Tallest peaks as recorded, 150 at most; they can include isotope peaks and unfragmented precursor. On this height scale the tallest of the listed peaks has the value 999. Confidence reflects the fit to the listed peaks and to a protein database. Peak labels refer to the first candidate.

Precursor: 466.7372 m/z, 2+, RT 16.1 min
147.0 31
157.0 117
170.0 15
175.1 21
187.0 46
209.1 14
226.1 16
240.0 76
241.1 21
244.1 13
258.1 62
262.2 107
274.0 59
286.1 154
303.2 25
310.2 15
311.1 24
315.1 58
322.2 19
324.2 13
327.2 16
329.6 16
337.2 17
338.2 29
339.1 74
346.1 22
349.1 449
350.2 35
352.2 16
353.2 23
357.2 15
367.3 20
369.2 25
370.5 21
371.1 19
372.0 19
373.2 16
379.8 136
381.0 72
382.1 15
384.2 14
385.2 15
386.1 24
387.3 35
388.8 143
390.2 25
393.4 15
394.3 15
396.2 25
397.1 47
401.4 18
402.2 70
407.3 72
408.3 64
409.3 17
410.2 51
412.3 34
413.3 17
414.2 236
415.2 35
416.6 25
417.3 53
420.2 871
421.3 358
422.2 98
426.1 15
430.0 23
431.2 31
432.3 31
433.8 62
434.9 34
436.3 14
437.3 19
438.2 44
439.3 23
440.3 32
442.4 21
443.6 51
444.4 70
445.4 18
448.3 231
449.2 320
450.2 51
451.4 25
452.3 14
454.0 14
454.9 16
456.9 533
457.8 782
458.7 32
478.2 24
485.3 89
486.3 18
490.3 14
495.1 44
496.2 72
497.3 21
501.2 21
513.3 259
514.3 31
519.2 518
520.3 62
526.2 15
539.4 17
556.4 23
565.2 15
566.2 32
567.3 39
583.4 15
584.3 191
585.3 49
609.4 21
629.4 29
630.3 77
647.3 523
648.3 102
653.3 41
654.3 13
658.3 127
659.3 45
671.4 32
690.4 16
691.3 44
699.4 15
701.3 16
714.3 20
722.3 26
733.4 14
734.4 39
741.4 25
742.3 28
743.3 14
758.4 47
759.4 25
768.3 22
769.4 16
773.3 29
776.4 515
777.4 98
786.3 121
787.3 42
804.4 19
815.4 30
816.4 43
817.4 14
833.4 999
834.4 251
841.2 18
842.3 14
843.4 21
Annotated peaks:
147.0	y1
157.0	b2
258.1	a3
262.2	y2
286.1	b3
349.1	y3
350.2	y3 isotope
379.8	y7-18^2+
388.8	y7^2+
396.2	b4-18
397.1	b4-17
414.2	b4
415.2	b4 isotope
420.2	y4
457.8	precursor-18^2+
485.3	a5
496.2	b5-17
497.3	b5-17 isotope
501.2	y5-18
513.3	b5
514.3	b5 isotope
519.2	y5
520.3	y5 isotope
567.3	b6-17
584.3	b6
585.3	b6 isotope
630.3	y6-17
647.3	y6
648.3	y6 isotope
653.3	b7-18
671.4	b7
768.3	b8-18
776.4	y7
777.4	y7 isotope
786.3	b8
787.3	b8 isotope
815.4	y8-18
816.4	y8-17
817.4	y8-17 isotope
833.4	y8
834.4	y8 isotope
Top candidate: VGEQVASDK
Probability correct: 0.99
Molecular formula: C38H65N11O16 | Precursor mass error: -1.3 ppm | Matched intensity: 62% | Organism: Butyrivibrio fibrisolvens | Precursor neutral mass: 931.460 Da | Residues the ladder does not order: none

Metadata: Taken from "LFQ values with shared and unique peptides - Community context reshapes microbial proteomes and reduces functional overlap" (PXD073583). Experimental condition: medium: YCFA medium. Peptides were produced with trypsin as the protease. Fragment ions were generated by CID. Fragment m/z values are accurate only to about 0.5.